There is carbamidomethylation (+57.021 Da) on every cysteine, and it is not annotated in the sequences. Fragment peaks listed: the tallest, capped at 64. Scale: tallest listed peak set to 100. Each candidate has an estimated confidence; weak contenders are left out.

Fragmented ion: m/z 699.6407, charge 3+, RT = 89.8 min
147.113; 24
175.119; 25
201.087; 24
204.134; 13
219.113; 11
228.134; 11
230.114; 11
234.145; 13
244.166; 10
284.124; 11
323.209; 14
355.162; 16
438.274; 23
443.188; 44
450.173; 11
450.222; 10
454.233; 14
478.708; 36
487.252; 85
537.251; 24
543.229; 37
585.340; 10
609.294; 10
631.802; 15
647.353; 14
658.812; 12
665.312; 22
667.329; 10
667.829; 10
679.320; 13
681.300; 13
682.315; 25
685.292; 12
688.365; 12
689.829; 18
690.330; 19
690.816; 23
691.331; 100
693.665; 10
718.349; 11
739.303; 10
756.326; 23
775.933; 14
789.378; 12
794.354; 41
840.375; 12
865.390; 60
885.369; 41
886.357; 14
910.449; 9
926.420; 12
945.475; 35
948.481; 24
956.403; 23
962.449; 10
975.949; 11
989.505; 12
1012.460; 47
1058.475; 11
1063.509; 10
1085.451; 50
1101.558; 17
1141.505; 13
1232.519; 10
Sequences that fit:
  [Delta:H(2)C(2)]-QDRDSGAEAEFAEQSSESK | uncertain, 60%
  something else | uncertain, 40%
Identified fragments: 147.113: y1+, 201.087: int AE, 219.113: int FA, 234.145: y2+, 443.188: b8++, 450.222: y4+, 478.708: b9++, 537.251: y5+, 543.229: b10++, 665.312: y6+, 685.292: b6+, 739.303: b7-NH3+, 756.326: b7+, 794.354: y7+, 865.390: y8+, 885.369: b8+, 956.403: b9+, 1012.460: y9+, 1085.451: b10+, 1141.505: y10+, 1232.519: b11+

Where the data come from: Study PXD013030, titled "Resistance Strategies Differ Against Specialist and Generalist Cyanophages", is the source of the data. Experimental condition: organism: Synechococcus; treatment: cyanophage infection. The enzyme used for digestion was trypsin. Recorded with HCD fragmentation (instrument: Q Exactive).